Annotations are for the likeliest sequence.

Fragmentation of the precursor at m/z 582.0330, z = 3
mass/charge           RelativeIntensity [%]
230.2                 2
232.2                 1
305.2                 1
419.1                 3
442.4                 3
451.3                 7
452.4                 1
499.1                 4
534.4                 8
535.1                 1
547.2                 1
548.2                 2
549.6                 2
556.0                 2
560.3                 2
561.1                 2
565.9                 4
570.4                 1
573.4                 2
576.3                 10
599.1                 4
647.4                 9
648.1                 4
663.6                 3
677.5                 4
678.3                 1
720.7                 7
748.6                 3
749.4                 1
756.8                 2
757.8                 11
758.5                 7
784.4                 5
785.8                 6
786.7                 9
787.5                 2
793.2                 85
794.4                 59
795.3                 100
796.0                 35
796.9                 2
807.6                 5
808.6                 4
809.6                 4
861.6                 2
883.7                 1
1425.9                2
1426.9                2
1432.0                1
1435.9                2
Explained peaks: 419.1 (b1), 442.4 (y2++), 451.3 (y1), 452.4 (y1 iso1), 499.1 (y3++), 534.4 (y4++), 576.3 (precursor-H2O+++), 599.1 (y5++), 647.4 (b6++), 663.6 (y6++), 677.5 (b3), 748.6 (b4), 749.4 (b4 iso1), 861.6 (b5)
Proposed sequence: [+304.2071]-NEEALK[+304.2071]K[+304.2071]
Confidence: probable, 90%
Modified residues: a TMTpro tag on the N-terminus, a TMTpro tag on K6 and a TMTpro tag on K7
Elemental formula: C59[13C]21H137N13[15N]6O22
Monoisotopic mass: 1743.0712 Da
Precursor error: +3.4 ppm
Bonds covered: 6 of 6
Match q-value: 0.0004
Order not fixed by the main ion series: none

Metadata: Organism: Homo sapiens. The sample: strain: HEK293A; material: cells; extract: streptavidin pulldown of biotinylated proteins; multiplexed conditions: Galphaq(Q209L)-TurboID, Galphaq(wild type)-TurboID, TurboID-CaaX control. The digesting enzyme was trypsin. For these measurements the instrument was Orbitrap Fusion and fragmentation was done by CID. Fragments were measured at unit resolution, so match them within 0.5 m/z.